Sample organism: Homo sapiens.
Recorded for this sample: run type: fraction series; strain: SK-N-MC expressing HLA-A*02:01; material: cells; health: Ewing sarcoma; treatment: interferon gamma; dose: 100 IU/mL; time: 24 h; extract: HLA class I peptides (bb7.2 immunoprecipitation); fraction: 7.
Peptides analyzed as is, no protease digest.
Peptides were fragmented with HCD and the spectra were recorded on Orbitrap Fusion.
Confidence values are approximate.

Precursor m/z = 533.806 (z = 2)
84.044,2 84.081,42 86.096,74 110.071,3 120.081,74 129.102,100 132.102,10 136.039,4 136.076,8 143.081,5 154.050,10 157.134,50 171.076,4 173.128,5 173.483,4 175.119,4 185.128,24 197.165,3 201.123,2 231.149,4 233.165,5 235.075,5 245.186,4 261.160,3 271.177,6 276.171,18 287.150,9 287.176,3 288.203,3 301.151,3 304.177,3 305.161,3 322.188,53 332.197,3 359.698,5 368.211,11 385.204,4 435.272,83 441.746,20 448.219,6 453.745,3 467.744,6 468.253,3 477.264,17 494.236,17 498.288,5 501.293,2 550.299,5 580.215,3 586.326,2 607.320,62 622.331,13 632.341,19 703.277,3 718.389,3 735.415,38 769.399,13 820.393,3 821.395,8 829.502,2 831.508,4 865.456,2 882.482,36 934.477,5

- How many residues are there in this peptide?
  Peptide length = 9 residues.

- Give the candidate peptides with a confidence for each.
  ALFKGDFRI (confidence 99%)

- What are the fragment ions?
  84.081: imm K-NH3
86.096: imm L/I
120.081: imm F
132.102: y1
157.134: a2
185.128: b2
233.165: internal LF-CO
261.160: internal LF
271.177: y2-NH3
276.171: internal FK
288.203: y2
301.151: internal KGD
304.177: internal FR
332.197: b3
359.698: y6-NH3^2
368.211: y6^2
435.272: y3
441.746: y7^2
448.219: internal FKGD
498.288: y8^2
550.299: y4
607.320: y5
632.341: b6
718.389: y6-NH3
735.415: y6
865.456: y7-NH3
882.482: y7

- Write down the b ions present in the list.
  b2, b3 and b6.

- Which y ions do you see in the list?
  y1, y2, y3, y4, y5, y6, y7 and y8.

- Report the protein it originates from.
  Pecanex-like protein 1 (PCNX1, Q96RV3), residues 1824 to 1832 (other genes whose proteins hold it: 1).